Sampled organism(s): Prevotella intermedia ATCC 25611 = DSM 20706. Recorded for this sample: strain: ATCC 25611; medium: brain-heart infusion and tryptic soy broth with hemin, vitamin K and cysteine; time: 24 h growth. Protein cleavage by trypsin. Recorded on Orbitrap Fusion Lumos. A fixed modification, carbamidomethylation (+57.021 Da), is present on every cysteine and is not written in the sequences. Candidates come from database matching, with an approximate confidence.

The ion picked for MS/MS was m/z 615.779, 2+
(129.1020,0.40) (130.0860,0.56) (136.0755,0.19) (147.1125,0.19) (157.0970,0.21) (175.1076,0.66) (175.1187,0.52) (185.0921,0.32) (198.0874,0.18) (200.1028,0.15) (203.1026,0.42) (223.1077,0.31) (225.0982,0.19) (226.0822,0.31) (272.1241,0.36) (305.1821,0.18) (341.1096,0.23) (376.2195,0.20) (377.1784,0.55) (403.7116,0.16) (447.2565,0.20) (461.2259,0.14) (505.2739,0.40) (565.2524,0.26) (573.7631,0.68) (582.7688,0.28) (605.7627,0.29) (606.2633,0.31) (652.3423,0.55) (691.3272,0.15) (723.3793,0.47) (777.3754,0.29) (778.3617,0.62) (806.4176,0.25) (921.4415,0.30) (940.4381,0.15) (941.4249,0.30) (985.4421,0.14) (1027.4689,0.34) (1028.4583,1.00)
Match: TTSYSN[Deamidated]EAAGTK (0.95)
Molecular formula: C50H79N13O23 | Matched intensity: 46% | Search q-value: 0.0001 | Measured neutral mass: 1229.543 Da
Fragment assignments:
(129.1020,0.40) [y1-H2O+] (130.0860,0.56) [y1-NH3+] (136.0755,0.19) [Y immonium] (147.1125,0.19) [y1+] (157.0970,0.21) [unknown] (175.1076,0.66) [a2+] (175.1187,0.52) [unknown] (185.0921,0.32) [b2-H2O+] (198.0874,0.18) [unknown] (200.1028,0.15) [int AAG] (203.1026,0.42) [b2+] (223.1077,0.31) [unknown] (225.0982,0.19) [unknown] (226.0822,0.31) [unknown] (272.1241,0.36) [b3-H2O+] (305.1821,0.18) [y3+] (341.1096,0.23) [unknown] (376.2195,0.20) [y4+] (377.1784,0.55) [unknown] (403.7116,0.16) [unknown] (447.2565,0.20) [y5+] (461.2259,0.14) [unknown] (505.2739,0.40) [unknown] (565.2524,0.26) [y11++] (573.7631,0.68) [unknown] (582.7688,0.28) [unknown] (605.7627,0.29) [unknown] (606.2633,0.31) [unknown] (652.3423,0.55) [unknown] (691.3272,0.15) [y7+] (723.3793,0.47) [unknown] (777.3754,0.29) [unknown] (778.3617,0.62) [y8+] (806.4176,0.25) [unknown] (921.4415,0.30) [unknown] (940.4381,0.15) [unknown] (941.4249,0.30) [y9+] (985.4421,0.14) [unknown] (1027.4689,0.34) [unknown] (1028.4583,1.00) [y10+]